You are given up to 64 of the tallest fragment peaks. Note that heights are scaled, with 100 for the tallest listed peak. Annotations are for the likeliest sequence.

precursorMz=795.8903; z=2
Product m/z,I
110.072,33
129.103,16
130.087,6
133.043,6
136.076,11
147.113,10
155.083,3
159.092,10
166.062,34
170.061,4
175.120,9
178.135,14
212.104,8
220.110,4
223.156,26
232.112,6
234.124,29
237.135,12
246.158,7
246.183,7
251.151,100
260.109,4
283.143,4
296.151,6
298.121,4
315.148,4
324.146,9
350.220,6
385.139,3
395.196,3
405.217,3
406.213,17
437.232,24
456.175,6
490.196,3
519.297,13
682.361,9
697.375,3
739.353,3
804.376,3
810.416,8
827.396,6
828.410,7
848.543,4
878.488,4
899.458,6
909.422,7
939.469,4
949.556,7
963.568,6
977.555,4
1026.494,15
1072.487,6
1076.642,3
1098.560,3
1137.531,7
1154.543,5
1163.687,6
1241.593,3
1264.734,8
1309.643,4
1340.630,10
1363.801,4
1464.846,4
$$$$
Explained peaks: 147.113 is y1 +K, 246.183 is y2 +V, 406.213 is y3 +C(+57.02), 519.297 is y4 +L, 682.361 is y5 +Y, 810.416 is y7 +GA, 939.469 is y8 +E, 1026.494 is y9 +S, 1154.543 is y10 +Q, 1340.630 is y11 +W, 739.353 is y12²⁺ +H, 251.151 is b2 +LH, 437.232 is b3 +W, 909.422 is b8, 1072.487 is b9 +Y, 129.103 is y1-H2O, 130.087 is y1-NH3, 1137.531 is y10-NH3, 223.156 is a2, 232.112 is C(+57.02)V-CO internal, 260.109 is C(+57.02)V internal, 296.151 is HW-CO internal, 315.148 is WQ internal, 324.146 is HW internal, 405.217 is GAYL internal, 110.072 is imm(H), 133.043 is imm(C(cam)), 136.076 is imm(Y), 159.092 is imm(W)
Possible identities:
* LHWQSEGAYLC(+57.02)VK (almost certain)
Modifications: carbamidomethylation on C11; Calculated monoisotopic mass: 1589.7660 Da; Explained intensity: 62%; From protein: Eukaryotic translation initiation factor 3 subunit B (prt-1, Q7S464); Protein positions: 417-429; Observed mass: 1589.766 Da; Residues whose order the peaks leave open: G7-A8

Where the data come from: Material from Neurospora crassa was analysed. Mycelia lysed, reduced, alkylated, trypsin digested, C18 desalted; 200 µg peptides enriched for phosphopeptides by Fe3+-NTA IMAC; label-free LC-MS/MS on Q Exactive (HF) for global and phospho-proteome. Recorded for this sample: strain: FGSC 2489; genotype: wild type; medium: Vogel's salts, pre-grown on 2% sucrose; treatment: D-xylose; dose: 2 mM; time: 2 minute. Cleaved with trypsin.